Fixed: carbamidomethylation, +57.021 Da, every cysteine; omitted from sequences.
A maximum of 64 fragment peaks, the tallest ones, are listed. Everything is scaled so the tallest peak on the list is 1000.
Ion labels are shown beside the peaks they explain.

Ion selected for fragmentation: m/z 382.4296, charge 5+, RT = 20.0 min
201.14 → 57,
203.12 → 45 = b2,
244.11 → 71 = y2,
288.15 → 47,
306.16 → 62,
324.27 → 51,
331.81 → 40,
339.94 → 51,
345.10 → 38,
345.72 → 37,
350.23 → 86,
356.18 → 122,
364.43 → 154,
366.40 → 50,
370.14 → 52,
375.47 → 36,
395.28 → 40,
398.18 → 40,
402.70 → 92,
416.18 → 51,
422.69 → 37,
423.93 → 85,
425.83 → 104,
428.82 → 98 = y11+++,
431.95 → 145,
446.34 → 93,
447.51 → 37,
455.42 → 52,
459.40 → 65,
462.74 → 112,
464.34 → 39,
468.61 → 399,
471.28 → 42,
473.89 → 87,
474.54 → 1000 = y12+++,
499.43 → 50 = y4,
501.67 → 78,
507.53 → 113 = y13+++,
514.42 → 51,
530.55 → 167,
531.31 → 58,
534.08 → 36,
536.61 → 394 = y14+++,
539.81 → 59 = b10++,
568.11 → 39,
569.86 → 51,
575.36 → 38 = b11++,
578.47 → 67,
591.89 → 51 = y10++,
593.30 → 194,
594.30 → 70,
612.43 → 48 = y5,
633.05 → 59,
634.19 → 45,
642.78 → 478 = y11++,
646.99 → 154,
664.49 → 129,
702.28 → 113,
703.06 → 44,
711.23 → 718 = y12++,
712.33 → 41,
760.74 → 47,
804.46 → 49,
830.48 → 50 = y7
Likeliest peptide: TTVSVHTRPVAFIRVPK (very high, 99%)
Formula: C87H146N26O22
Share of listed intensity explained: 45%
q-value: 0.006
Precursor neutral mass: 1907.112 Da

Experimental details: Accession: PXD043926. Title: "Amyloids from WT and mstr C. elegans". Derived from Caenorhabditis elegans. The proteins underwent trypsin digestion. The peptide ions were fragmented by HCD; the mass spectrometer was Orbitrap Fusion Lumos. The fragment scans are low resolution (about ±0.5 m/z).